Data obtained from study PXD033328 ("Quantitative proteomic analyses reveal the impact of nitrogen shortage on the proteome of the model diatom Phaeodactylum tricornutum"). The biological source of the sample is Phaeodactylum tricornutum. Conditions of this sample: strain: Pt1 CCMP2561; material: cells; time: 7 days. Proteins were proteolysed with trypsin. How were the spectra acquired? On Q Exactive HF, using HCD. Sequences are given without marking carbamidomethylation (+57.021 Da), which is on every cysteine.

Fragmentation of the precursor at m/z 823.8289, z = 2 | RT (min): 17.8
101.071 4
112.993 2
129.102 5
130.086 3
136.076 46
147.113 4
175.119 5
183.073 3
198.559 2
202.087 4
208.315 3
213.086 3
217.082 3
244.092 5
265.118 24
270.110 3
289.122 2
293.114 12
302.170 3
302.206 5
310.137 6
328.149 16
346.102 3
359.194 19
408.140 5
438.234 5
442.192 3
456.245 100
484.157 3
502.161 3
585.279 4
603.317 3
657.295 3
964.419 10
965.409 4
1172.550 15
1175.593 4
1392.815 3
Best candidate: YEDQM[+15.9949]SEYEPPDK (99%)
Elemental formula: C70H99N15O29S
Calculated mass: 1645.6454 Da
Mass error: -1.3 ppm
Share of listed intensity explained: 72%
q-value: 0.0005
From protein: HMG box domain-containing protein (PHATRDRAFT_49362, B7GAC7)
Protein positions: 189-201
Measured neutral mass: 1645.643 Da
Fragment ions: 101.071 imm. Q, 129.102 y1-H2O, 130.086 y1-NH3, 136.076 imm. Y, 147.113 y1, 213.086 internal-PD, 217.082 internal-SE, 244.092 internal-DQ, 265.118 a2, 293.114 b2, 359.194 y3, 408.140 b3, 438.234 y4-H2O, 456.245 y4, 585.279 y5, 964.419 y8